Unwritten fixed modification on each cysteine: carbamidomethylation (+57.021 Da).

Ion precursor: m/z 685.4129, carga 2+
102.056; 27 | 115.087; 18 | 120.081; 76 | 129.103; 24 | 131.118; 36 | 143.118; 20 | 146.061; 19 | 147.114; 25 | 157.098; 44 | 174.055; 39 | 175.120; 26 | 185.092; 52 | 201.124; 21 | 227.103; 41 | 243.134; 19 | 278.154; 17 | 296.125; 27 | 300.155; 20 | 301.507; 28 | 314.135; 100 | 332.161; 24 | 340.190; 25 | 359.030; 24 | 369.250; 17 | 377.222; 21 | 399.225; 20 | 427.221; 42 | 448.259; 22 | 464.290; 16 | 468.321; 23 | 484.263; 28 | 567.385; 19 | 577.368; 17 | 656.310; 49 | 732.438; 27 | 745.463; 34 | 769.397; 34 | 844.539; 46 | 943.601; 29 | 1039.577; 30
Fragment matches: imm E at 102.056, y1-H2O at 129.103, y1 at 147.114, a2 at 157.098, b2 at 185.092, y2 at 278.154, b3-H2O at 296.125, b3 at 314.135, PEL internal at 340.190, ALLA internal at 369.250, y3 at 377.222, a4 at 399.225, b4 at 427.221, y4 at 448.259, y7 at 745.463, y8 at 844.539, y9 at 943.601
Candidate: SPELVVALLAVMK
Estimated confidence: confident
Could also be: nothing close
Molecular formula: C63H112N14O17S
Theoretical neutral mass: 1368.8051 Da
Precursor mass error: +4.5 ppm
Intensity explained: 47%
Cleavages seen: 9 of 12
Observed mass: 1368.811 Da
Order not shown by the fragments: S1-P2, A7-L9

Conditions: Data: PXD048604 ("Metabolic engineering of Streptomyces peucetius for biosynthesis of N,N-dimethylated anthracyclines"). Sample source (organism): Streptomyces peucetius subsp. caesius. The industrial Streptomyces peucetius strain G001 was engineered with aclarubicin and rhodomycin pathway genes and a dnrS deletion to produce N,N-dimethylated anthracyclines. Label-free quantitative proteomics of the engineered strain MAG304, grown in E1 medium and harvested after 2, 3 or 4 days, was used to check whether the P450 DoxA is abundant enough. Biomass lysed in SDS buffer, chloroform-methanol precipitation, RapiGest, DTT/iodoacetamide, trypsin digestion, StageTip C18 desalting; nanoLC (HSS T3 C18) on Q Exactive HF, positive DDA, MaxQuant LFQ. Protein digestion was performed with trypsin. Which instrument and fragmentation? Q Exactive HF and HCD.